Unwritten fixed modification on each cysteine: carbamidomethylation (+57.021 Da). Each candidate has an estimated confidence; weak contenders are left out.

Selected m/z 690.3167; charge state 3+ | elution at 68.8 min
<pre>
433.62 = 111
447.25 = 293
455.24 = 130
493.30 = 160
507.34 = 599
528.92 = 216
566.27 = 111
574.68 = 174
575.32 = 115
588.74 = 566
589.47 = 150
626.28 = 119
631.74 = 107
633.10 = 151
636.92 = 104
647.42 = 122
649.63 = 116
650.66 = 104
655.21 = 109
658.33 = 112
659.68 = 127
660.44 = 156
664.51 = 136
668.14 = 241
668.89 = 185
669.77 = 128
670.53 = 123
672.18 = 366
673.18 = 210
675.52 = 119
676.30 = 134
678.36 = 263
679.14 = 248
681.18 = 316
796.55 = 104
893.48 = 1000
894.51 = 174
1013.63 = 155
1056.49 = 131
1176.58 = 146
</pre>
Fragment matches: 626.28 -> y5, 796.55 -> y7, 893.48 -> y8, 447.25 -> y8(2+), 1056.49 -> y9, 528.92 -> y9(2+), 1013.63 -> b9, 507.34 -> b9(2+), 1176.58 -> b10, 588.74 -> b10(2+), 894.51 -> y8 M+1
Suggested sequence: (carb)-RNHGVDSGFYPLGSCTMK 30%

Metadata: The sample under study is from Bacillus subtilis subsp. subtilis str. 168. Sample conditions: strain: 168 trp+; material: cells; extract: Lys-C digest; method: LTQ Orbitrap Elite, CID. Fragmentation was done with CID. Expect fragment mass errors of up to 0.5 m/z.